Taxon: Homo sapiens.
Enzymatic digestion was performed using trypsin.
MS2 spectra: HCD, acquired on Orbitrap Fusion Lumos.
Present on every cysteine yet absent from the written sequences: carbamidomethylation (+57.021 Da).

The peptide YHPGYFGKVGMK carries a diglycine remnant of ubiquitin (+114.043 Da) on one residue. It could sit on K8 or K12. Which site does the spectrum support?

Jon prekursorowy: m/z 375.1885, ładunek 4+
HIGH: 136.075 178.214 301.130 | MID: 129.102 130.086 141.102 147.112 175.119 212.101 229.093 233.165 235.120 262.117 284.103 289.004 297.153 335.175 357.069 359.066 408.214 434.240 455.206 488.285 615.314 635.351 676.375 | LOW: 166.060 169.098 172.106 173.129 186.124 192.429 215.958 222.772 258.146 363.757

On the basis of y1 at 147.112, y3 at 335.175 and y4 at 434.240, the site that fits is K8, not K12. site: K8 | peptide: YHPGYFGK[+114.0429]VGMK.

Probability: 99%
Marked peaks:
- 301.130: b2
- 136.075: imm(Y)
- 147.112: y1
- 335.175: y3
- 129.102: y1-H2O
- 434.240: y4
- 130.086: y1-NH3
- 455.206: b4
- 676.375: y5